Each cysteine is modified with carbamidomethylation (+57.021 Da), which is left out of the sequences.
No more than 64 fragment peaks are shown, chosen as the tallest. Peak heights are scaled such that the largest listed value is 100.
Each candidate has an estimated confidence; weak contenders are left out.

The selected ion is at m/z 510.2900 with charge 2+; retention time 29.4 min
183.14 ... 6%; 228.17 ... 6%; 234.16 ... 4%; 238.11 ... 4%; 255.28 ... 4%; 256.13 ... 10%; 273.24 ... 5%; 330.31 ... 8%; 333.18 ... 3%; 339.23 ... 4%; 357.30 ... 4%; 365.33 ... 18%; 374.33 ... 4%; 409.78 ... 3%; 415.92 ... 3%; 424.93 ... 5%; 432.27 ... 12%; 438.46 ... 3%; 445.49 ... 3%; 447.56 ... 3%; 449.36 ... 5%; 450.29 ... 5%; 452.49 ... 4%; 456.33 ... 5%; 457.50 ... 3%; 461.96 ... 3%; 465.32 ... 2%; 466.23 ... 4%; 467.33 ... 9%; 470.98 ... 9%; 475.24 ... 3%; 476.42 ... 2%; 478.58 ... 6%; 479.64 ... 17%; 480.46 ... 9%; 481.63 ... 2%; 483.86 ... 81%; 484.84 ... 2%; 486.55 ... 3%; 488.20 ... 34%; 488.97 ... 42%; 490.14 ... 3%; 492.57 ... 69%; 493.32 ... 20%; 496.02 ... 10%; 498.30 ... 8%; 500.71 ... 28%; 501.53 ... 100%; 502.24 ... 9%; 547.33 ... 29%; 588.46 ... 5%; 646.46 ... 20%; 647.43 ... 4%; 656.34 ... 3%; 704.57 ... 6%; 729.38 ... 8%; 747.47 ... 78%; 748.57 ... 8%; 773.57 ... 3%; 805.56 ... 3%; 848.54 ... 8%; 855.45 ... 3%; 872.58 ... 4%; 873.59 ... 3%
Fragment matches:
234.16,y2
333.18,y3
432.27,y4
547.33,y5
646.46,y6
747.47,y7
848.54,y8
273.24,b2
588.46,b5
729.38,y7-H2O
365.33,y7-H2O^2+
255.28,b2-H2O
256.13,b2-NH3
357.30,b3-NH3
456.33,b4-NH3
855.45,b8-H2O
501.53,precursor-H2O^2+
647.43,y6 isotope
748.57,y7 isotope
Top candidate: (carb)-KTTVDVVSK
How sure: more likely than not, 70%
Next best: K(carb)TTVDVVSK, less likely, 20%
Same sequence; the site is what is uncertain.
Protein: Inosose isomerase (iolI, P42419)
Species: Bacillus subtilis

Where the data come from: The sample was obtained from Bacillus subtilis subsp. subtilis str. 168. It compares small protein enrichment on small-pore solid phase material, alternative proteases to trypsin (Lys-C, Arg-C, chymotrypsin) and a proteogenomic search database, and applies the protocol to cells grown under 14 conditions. Experimental condition: strain: 168 trp+; material: cells; extract: Lys-C digest; method: LTQ Orbitrap Elite, CID. Enzymatic digestion was performed using trypsin. Precursors were fragmented using CID. Fragment m/z values are accurate only to about 0.5.